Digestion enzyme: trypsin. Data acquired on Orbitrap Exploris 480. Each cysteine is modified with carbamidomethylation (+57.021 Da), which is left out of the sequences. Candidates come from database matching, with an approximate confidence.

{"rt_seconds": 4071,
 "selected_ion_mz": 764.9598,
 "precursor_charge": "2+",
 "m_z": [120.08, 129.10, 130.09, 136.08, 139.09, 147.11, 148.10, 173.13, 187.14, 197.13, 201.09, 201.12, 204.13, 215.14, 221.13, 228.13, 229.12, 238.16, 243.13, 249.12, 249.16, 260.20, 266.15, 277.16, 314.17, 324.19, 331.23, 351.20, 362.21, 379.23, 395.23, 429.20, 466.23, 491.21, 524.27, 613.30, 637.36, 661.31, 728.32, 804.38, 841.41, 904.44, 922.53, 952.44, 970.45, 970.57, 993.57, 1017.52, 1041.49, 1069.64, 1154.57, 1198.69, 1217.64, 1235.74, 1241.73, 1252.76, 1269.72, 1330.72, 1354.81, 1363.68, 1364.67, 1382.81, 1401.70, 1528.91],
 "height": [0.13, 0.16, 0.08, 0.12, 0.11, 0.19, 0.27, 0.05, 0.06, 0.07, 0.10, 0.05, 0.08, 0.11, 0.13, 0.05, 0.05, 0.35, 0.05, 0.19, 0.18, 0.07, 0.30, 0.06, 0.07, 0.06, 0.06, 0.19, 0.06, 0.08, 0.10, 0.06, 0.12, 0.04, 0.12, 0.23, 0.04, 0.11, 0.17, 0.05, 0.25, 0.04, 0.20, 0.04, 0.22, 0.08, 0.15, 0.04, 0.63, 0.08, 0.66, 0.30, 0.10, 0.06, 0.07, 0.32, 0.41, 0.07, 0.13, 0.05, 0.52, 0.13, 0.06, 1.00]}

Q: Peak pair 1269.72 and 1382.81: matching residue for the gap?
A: The residue mass of leucine or isoleucine (L/I) is 113.08, which matches the gap of 113.09.

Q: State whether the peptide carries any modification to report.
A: No, there is none to report.

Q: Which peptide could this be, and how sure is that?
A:
1. YIPIRDVLVEAIK (confidence 99%)

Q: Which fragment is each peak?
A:
parent: 1528.91
b11: 1269.72
y11: 1252.76
b10: 1198.69
y1: 147.11
a2: 249.16
y1-H2O: 129.10
b12: 1382.81
a12: 1354.81
imm. Y: 136.08
b8: 970.57
b9: 1069.64
y1-NH3: 130.09
y2: 260.20
a11: 1241.73
internal EAI: 314.17
b2: 277.16
y3: 331.23
y11-NH3: 1235.74

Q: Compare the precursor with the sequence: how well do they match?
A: By calculation the m/z is 764.9585, which means an error of +1.7 ppm.

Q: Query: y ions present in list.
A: y1, y2, y3 and y11.